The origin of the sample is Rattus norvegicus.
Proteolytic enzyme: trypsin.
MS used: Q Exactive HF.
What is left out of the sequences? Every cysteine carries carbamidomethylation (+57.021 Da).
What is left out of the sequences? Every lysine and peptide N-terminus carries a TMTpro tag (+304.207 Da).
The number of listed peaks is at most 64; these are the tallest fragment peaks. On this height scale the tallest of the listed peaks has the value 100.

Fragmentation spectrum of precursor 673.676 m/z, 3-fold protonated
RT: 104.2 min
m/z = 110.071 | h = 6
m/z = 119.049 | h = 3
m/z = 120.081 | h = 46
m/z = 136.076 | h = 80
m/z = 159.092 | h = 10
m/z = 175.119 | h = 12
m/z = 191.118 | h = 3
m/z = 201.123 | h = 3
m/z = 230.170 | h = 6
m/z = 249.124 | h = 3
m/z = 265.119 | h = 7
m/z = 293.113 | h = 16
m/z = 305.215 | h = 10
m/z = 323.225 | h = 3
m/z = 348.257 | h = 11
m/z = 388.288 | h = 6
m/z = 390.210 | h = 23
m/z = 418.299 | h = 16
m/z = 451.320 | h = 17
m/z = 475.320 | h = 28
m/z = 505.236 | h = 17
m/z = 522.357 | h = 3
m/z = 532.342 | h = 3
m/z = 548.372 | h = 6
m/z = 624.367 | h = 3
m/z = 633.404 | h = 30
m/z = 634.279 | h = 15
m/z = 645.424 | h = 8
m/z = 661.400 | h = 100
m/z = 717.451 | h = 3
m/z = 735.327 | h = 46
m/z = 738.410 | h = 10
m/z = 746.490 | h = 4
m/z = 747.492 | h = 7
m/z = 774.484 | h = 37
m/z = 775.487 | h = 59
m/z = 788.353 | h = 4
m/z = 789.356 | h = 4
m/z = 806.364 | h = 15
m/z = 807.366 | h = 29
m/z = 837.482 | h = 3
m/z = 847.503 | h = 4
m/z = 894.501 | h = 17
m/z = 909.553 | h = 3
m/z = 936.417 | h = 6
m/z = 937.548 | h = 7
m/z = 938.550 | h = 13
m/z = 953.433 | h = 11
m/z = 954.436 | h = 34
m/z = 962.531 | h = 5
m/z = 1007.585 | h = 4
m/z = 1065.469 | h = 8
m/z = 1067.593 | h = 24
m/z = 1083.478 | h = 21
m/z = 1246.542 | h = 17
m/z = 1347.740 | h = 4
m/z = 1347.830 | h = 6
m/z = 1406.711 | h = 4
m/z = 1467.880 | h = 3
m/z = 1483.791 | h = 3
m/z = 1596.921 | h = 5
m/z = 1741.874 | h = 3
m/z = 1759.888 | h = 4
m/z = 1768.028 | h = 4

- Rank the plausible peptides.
  1. LGWIYEFATEDSQR - 0.99

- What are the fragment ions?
  175.119: y1 +R
390.210: y3 +SQ
505.236: y4 +D
634.279: y5 +E
735.327: y6 +T
806.364: y7 +A
953.433: y8 +F
418.299: b1 +L
475.320: b2 +G
661.400: b3 +W
774.484: b4 +I
937.548: b5 +Y
788.353: y7-H2O
633.404: a3
746.490: a4
909.553: a5
265.119: internal-YE-CO
293.113: internal-YE
120.081: imm(F)
136.076: imm(Y)
159.092: imm(W)
305.215: cleaved tag